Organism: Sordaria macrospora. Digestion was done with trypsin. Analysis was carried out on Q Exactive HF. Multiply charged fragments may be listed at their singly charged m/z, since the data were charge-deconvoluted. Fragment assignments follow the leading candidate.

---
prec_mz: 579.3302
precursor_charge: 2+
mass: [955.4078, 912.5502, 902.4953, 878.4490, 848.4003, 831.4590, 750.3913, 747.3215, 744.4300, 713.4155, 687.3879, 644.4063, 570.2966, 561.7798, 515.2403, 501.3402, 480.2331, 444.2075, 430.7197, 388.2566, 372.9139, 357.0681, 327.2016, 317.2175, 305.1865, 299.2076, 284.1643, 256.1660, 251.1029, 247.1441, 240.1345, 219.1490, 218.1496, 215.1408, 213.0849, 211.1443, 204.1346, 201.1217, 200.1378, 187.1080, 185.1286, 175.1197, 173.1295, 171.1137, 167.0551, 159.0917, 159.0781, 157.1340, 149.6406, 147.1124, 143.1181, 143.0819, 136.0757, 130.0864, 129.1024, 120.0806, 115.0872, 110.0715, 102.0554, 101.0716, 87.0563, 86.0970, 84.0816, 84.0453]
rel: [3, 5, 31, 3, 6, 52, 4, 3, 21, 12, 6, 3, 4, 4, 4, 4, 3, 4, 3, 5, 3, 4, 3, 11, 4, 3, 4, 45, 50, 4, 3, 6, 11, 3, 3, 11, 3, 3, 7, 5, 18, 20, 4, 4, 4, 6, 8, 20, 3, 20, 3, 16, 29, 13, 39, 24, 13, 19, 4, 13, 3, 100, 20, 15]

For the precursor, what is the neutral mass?
The expression (m/z − 1.00728) × 2 evaluates to 1156.646 Da.

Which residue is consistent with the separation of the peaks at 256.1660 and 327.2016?
Gap 71.0356: alanine (A), residue mass 71.0371.

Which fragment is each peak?
| m/z | ion |
|---|---|
| 86.0970 | Imm-L/I |
| 831.4590 | y9 |
| 256.1660 | b3 |
| 129.1024 | y1-H2O |
| 902.4953 | y10 |
| 744.4300 | y8 |
| 84.0816 | Imm-K-NH3 |
| 147.1124 | y1 |
| 157.1340 | internal-AL-CO |
| 185.1286 | internal-AL |
| 143.0819 | b2 |
| 84.0453 | Imm-E-H2O |
| 115.0872 | a2 |
| 130.0864 | y1-NH3 |
| 317.2175 | y3 |
| 218.1496 | y2 |
| 159.0781 | internal-AS |
| 200.1378 | y2-H2O |
| 388.2566 | y4 |
| 501.3402 | y5 |
| 102.0554 | Imm-E |
| 171.1137 | internal-AV |
| 143.1181 | internal-AV-CO |
| 299.2076 | y3-H2O |
| 327.2016 | b4 |
| 201.1217 | y2-NH3 |

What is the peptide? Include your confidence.
AALASGGELAVAK
Confidence: high, 99%

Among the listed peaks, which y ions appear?
y1, y2, y3, y4, y5, y8, y9 and y10.

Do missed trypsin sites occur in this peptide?
No missed cleavages.